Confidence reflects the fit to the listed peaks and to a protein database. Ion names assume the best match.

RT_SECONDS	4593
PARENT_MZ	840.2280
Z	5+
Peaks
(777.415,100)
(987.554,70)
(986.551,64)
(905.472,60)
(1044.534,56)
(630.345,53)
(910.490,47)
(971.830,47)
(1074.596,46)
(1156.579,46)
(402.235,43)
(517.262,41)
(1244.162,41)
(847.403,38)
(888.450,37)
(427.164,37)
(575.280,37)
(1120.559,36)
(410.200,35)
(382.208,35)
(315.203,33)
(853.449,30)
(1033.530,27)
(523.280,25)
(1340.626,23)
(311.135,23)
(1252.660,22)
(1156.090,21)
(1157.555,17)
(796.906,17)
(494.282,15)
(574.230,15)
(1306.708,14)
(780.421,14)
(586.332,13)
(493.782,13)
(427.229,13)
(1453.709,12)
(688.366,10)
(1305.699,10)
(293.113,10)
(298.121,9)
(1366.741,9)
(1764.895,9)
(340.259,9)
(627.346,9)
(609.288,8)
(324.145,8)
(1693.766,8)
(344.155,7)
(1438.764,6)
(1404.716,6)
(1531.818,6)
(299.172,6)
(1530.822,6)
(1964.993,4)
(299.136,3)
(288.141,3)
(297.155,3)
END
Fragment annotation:
  315.20 y3 +PAK
  402.24 y4 +S
  517.26 y5 +D
  630.35 y6 +L
  777.42 y7 +F
  905.47 y8 +Q
  1033.53 y9 +Q
  1120.56 y10 +S
  847.40 y15^2
  427.23 b5
  627.35 b7 +IS
  1252.66 b25^2
  888.45 y8-17
  311.14 b4-17
  410.20 b5-17
  1244.16 b25-17^2
  298.12 int PPC
  299.17 int AAGV
  344.16 int SQQ
  427.16 int PPCE
  574.23 int PPCEF
Top hit: QAAGVISLPVGGNKDKENTGVLHAFPPCEFSQQFLDSPAK (0.90)
Intensity explained: 47% | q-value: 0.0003 | Protein's organism: Mus musculus

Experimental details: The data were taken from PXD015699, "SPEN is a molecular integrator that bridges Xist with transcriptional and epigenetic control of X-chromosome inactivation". Taxonomy: Mus musculus. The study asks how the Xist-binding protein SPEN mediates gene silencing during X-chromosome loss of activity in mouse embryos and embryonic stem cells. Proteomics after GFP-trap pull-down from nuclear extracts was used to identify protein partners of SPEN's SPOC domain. Recorded for this sample: material: nuclear extract; extract: GFP-trap immunoprecipitate. The peptides result from digestion with trypsin. MS instrument: Q Exactive HF-X | fragmentation: HCD.